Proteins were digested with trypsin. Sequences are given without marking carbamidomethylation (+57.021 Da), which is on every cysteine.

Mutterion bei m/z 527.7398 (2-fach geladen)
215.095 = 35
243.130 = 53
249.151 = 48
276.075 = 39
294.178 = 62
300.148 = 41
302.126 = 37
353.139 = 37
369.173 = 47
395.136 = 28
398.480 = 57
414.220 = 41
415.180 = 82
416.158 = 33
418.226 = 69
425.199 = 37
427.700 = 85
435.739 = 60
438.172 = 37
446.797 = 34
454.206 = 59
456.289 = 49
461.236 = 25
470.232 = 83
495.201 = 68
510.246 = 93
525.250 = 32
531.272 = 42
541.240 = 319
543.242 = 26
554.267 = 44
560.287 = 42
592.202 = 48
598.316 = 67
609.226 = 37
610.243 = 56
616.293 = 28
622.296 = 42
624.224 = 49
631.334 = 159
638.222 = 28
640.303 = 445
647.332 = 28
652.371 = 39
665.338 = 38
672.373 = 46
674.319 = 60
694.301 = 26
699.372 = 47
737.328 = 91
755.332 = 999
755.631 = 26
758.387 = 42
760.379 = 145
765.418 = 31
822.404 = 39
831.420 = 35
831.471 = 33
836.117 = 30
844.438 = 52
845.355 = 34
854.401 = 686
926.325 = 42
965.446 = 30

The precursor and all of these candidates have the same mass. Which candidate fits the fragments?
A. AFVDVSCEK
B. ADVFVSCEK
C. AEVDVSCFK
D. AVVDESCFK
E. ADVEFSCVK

Option C: AEVDVSCFK. Ion types: b and y; matched: 2 for A, 1 for B, 8 for C, 3 for D and 2 for E.

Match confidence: 99%
Peak assignments:
y6: 755.332
y7: 854.401
y5: 640.303
y4: 541.240
y6-18: 737.328
y7^2: 427.700
b4: 415.180
y2: 294.178
y3: 454.206
y5-18: 622.296
b3: 300.148
y8-18: 965.446
SCF internal: 395.136